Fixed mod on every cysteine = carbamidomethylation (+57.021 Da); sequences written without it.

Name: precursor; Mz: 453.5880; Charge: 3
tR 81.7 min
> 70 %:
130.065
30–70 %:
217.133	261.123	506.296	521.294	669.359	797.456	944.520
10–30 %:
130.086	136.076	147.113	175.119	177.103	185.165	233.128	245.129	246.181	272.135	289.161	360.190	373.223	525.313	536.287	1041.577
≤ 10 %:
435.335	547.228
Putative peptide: LGFPFKYPYVK (prob. 0.99)
PTMs: none; Monoisotopic mass: 1357.7434 Da; Precursor error: -0.9 ppm; Intensity explained: 71%; Bond coverage: 7 of 10; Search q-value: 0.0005; Taxon: Cajanus cajan; Observed mass: 1357.742 Da; Stretches of unproven order: L1-F3, P8-Y9
Labelled peaks: y1 +K = 147.11, y2 +V = 246.18, y4 +PY = 506.30, y5 +Y = 669.36, y6 +K = 797.46, y7 +F = 944.52, y8 +P = 1041.58, y8++ = 521.29, y1-NH3 = 130.09, int(FP-CO) = 217.13, int(YP-CO) = 233.13, int(FP) = 245.13, int(YP) = 261.12, int(PYV) = 360.19, int(PFK) = 373.22, int(PFKY) = 536.29, imm Y = 136.08

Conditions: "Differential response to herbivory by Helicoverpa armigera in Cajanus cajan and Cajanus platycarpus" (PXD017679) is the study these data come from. Sample from Cajanus cajan. The peptides result from digestion with trypsin. Instrument for these spectra: Q Exactive HF.